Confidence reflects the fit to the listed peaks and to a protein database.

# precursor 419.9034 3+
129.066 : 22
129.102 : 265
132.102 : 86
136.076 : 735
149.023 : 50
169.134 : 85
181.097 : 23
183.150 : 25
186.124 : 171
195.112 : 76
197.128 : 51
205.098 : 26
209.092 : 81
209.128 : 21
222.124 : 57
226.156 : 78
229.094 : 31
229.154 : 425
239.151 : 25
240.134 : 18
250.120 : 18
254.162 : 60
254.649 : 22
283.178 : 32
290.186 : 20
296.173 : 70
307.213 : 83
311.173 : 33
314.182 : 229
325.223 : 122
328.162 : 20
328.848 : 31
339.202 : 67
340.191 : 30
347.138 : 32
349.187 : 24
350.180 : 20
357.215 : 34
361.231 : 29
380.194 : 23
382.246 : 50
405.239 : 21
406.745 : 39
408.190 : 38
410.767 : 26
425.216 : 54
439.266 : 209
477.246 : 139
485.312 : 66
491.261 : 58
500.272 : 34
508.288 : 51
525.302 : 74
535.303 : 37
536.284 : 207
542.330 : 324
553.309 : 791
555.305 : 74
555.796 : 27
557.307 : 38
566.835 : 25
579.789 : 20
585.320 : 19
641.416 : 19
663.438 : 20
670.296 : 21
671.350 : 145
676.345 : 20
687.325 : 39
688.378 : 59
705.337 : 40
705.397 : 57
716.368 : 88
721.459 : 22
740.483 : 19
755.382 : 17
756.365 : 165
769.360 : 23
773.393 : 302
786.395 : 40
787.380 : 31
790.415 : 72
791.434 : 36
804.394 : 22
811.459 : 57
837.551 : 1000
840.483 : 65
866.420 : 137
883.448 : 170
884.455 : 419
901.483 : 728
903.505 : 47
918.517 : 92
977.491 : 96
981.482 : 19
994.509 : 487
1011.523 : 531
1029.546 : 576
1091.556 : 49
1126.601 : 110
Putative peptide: KPVGGNYGKQPL
Posterior probability: 99%
Modifications: none
Theoretical neutral mass: 1256.6877 Da
Precursor mass error: +0.5 ppm
Bonds covered: 10 of 11
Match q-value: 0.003
Precursor neutral mass: 1256.688 Da
Order not shown by the fragments: K1-P2
Matched peaks: 132.10 (y1); 229.15 (y2); 357.22 (y3); 485.31 (y4); 542.33 (y5); 705.40 (y6); 226.16 (b2); 325.22 (b3); 382.25 (b4); 439.27 (b5); 553.31 (b6); 716.37 (b7); 773.39 (b8); 901.48 (b9); 1029.55 (b10); 1126.60 (b11); 339.20 (y3-18); 340.19 (y3-17); 525.30 (y5-17); 209.13 (b2-17); 307.21 (b3-18); 535.30 (b6-18); 536.28 (b6-17); 350.18 (b7-17^2); 755.38 (b8-18); 756.37 (b8-17); 884.46 (b9-17); 688.38 (a7); 169.13 (internal-PV-28); 186.12 (internal-GK); 197.13 (internal-PV); 229.09 (internal-GGN); 311.17 (internal-PVGG); 314.18 (internal-GKQ); 328.16 (internal-VGGN); 349.19 (internal-YGK); 425.22 (internal-PVGGN); 477.25 (internal-YGKQ); 136.08 (Imm-Y)

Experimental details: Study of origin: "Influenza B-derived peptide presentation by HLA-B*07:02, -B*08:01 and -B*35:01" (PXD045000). The sample analysed here came from Homo sapiens. Conditions of this sample: strain: C1R.B*07:02; material: B-lymphoblastoid cells; genotype: transfected with HLA-B*07:02; treatment: uninfected; extract: HLA class I peptides immunopurified with W6/32 antibody; fraction: pool 9. Was there a digestion step? No, the peptides were measured without protease treatment. Recorded on Q Exactive.